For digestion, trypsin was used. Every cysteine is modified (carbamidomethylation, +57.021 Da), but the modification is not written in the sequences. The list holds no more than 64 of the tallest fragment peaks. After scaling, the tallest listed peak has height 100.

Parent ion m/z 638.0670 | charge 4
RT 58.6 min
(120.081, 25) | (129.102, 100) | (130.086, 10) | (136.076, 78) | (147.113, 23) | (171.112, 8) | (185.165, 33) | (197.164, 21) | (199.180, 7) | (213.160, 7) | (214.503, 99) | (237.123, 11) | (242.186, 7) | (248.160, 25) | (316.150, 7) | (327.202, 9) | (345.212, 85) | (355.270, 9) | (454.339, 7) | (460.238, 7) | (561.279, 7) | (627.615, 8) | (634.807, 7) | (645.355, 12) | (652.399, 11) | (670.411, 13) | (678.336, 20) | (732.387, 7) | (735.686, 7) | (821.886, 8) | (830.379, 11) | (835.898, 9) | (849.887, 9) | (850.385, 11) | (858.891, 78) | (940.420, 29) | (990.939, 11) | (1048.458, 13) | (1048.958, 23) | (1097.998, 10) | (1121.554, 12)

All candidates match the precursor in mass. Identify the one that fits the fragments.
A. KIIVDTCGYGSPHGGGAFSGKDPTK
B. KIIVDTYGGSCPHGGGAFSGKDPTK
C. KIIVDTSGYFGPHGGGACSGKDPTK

B: KIIVDTYGGSCPHGGGAFSGKDPTK.

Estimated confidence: confident
Identified fragments: 147.113: y1, 248.160: y2, 345.212: y3, 460.238: y4, 645.355: y6, 732.387: y7, 1121.554: y12, 561.279: y12 2+, 678.336: y14 2+, 830.379: y17 2+, 858.891: y18 2+, 940.420: y19 2+, 990.939: y20 2+, 1048.458: y21 2+, 1097.998: y22 2+, 242.186: b2, 355.270: b3, 454.339: b4, 670.411: b6, 835.898: b17 2+, 735.686: b22 3+, 129.102: y1-H2O, 130.086: y1-NH3, 327.202: y3-H2O, 849.887: y18-H2O 2+, 850.385: y18-NH3 2+, 652.399: b6-H2O, 185.165: int(IV-CO), 213.160: int(IV), 316.150: int(VDT), 120.081: F immonium, 136.076: Y immonium, 1048.958: y21 2+ isotope